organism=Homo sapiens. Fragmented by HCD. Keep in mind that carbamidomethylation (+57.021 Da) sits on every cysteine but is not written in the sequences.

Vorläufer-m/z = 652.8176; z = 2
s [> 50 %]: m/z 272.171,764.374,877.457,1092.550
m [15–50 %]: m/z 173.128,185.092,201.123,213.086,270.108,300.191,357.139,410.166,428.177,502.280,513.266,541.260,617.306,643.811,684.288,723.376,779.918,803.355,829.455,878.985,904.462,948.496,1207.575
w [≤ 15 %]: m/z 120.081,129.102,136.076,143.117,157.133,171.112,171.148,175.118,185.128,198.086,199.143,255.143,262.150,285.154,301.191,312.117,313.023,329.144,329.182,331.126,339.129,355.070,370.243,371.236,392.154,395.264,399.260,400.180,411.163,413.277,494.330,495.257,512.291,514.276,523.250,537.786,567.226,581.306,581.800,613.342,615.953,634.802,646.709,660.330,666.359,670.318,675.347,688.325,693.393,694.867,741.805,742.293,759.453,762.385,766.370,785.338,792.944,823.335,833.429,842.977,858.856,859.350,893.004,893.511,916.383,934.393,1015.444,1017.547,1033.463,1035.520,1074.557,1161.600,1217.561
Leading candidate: PDGSALFDMVPR
Estimated confidence: 0.99
Alternatives: none close
Elemental formula: C57H89N15O18S
Monoisotopic mass: 1303.6231 Da
Error: -1.9 ppm
Matched intensity: 63%
Precursor neutral mass: 1303.621 Da
Order not fixed by the main ion series: none
Annotated peaks:
| m/z | ion |
|---|---|
| 175.118 | y1+ |
| 272.171 | y2+ |
| 371.236 | y3+ |
| 502.280 | y4+ |
| 617.306 | y5+ |
| 764.374 | y6+ |
| 877.457 | y7+ |
| 948.496 | y8+ |
| 1035.520 | y9+ |
| 1092.550 | y10+ |
| 1207.575 | y11+ |
| 213.086 | b2+ |
| 270.108 | b3+ |
| 357.139 | b4+ |
| 428.177 | b5+ |
| 541.260 | b6+ |
| 688.325 | b7+ |
| 803.355 | b8+ |
| 934.393 | b9+ |
| 1033.463 | b10+ |
| 255.143 | y2-NH3+ |
| 339.129 | b4-H2O+ |
| 410.166 | b5-H2O+ |
| 523.250 | b6-H2O+ |
| 670.318 | b7-H2O+ |
| 785.338 | b8-H2O+ |
| 916.383 | b9-H2O+ |
| 1015.444 | b10-H2O+ |
| 185.092 | a2+ |
| 329.144 | a4+ |
| 400.180 | a5+ |
| 513.266 | a6+ |
| 660.330 | a7+ |
| 643.811 | parent-H2O++ |
| 157.133 | int(AL-CO) |
| 185.128 | int(AL) |
| 329.182 | int(GSAL) |
| 331.126 | int(DGSA) |
| 120.081 | Imm-F |